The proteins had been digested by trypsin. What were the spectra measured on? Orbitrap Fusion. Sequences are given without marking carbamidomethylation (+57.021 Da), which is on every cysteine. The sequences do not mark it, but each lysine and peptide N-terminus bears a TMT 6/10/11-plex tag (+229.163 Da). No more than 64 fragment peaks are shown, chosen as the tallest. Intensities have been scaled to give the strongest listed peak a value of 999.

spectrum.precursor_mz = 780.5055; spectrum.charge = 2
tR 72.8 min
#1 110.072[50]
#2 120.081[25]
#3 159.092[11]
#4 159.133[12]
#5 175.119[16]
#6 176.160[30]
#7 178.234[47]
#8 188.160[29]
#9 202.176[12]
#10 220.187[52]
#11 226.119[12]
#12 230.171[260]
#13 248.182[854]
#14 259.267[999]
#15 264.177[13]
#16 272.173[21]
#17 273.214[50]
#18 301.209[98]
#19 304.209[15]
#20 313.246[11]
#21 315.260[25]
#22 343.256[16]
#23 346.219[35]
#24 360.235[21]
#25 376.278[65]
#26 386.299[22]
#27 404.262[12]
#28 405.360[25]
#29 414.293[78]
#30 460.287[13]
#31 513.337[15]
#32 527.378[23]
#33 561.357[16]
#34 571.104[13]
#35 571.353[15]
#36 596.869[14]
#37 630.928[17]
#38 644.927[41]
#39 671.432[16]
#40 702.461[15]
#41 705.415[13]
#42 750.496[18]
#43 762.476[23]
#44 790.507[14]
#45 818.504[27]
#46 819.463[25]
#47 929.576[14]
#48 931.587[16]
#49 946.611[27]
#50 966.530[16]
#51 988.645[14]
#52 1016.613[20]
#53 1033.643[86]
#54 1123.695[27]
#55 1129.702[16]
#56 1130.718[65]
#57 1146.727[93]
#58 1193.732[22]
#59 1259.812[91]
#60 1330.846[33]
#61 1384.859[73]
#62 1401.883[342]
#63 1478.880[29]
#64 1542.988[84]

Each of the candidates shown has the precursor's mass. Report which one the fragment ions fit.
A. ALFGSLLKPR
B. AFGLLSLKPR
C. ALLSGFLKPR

Candidate C. The b and y ion matches total 11 for A, 7 for B and 13 for C.

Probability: 99%
Fragment matches: 230.171 cleaved tag, 301.209 b(1), 1146.727 y(8), 1259.812 y(9), 1033.643 y(7), 414.293 b(2), 273.214 a(1), 644.927 b(8)++, 818.504 b(6), 946.611 y(6), 120.081 immonium F, 527.378 b(3), 386.299 a(2), 272.173 y(2), 1016.613 y(7)-NH3, 175.119 y(1), 1129.702 y(8)-NH3, 931.587 b(7), 671.432 b(5), 929.576 y(6)-NH3, 790.507 a(6)